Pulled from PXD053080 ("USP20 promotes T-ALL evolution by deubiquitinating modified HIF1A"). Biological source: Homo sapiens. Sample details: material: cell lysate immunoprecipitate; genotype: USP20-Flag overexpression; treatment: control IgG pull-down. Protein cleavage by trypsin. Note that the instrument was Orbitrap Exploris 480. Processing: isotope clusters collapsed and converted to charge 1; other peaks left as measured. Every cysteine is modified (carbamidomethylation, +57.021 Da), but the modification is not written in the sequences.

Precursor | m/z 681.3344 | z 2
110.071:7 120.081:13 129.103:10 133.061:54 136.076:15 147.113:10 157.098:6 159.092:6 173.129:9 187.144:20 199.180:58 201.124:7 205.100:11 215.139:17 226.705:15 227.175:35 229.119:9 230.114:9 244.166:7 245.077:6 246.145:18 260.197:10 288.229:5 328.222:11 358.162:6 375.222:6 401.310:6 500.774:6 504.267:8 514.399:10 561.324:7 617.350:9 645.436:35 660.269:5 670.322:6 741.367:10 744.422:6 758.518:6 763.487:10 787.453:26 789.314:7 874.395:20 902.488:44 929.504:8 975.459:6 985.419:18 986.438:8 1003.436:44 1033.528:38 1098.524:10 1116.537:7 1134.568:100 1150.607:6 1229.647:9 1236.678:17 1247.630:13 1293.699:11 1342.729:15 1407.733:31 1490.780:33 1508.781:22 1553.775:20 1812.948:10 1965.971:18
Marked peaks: y(1)+ at 133.061, a(2)+ at 187.144, b(2)+ at 215.139, y(2)-NH3+ at 229.119, y(2)+ at 246.145, internal DEL at 358.162, b(6)-H2O+ at 670.322, b(7)-H2O+ at 741.367, b(8)+ at 874.395, b(9)-H2O+ at 985.419, b(9)+ at 1003.436, b(10)-H2O+ at 1098.524, b(10)+ at 1116.537
Sequence: TIAECLADELIN, 90%
Modified residues: only the fixed ones
Monoisotopic mass: 1360.6544 Da
Mass error: -0.1 ppm
Bonds covered: 5 of 11
Observed mass: 1360.654 Da
Stretches of unproven order: T1-I2, A3-D8